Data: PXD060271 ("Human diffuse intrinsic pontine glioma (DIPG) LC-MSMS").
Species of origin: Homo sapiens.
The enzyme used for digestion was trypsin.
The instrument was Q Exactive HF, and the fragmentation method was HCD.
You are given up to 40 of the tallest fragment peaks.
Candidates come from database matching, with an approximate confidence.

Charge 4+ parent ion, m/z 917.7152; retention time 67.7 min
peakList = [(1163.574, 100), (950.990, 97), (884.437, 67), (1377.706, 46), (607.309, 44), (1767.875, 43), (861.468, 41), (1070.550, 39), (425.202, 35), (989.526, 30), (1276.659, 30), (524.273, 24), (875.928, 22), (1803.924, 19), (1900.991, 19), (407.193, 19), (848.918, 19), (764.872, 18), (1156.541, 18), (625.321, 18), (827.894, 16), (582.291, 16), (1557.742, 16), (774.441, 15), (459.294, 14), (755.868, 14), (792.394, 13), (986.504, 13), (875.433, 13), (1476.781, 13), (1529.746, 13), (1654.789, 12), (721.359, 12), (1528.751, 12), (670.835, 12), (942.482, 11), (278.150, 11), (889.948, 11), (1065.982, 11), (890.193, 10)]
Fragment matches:
- 459.294: y4
- 774.441: y7
- 861.468: y8
- 989.526: y9
- 1163.574: y10
- 582.291: y10^2
- 1276.659: y11
- 1377.706: y12
- 1476.781: y13
- 1803.924: y16
- 1900.991: y17
- 950.990: y17^2
- 986.504: y18^2
- 1070.550: y20^2
- 670.835: b13^2
- 721.359: b14^2
- 1528.751: b15
- 764.872: b15^2
- 848.918: b17^2
- 1767.875: b18
- 884.437: b18^2
- 942.482: y17-NH3^2
- 755.868: b15-H2O^2
- 875.433: b18-H2O^2
- 875.928: b18-NH3^2
- 425.202: int PPTE
- 524.273: int PPTEV
- 625.321: int PPTEVT
- 1529.746: b15+i
Rank 1: LPSNSLGFTATHNTSPAAPPTEVTIC(pam)QSSEVSKPK (prob. 0.40)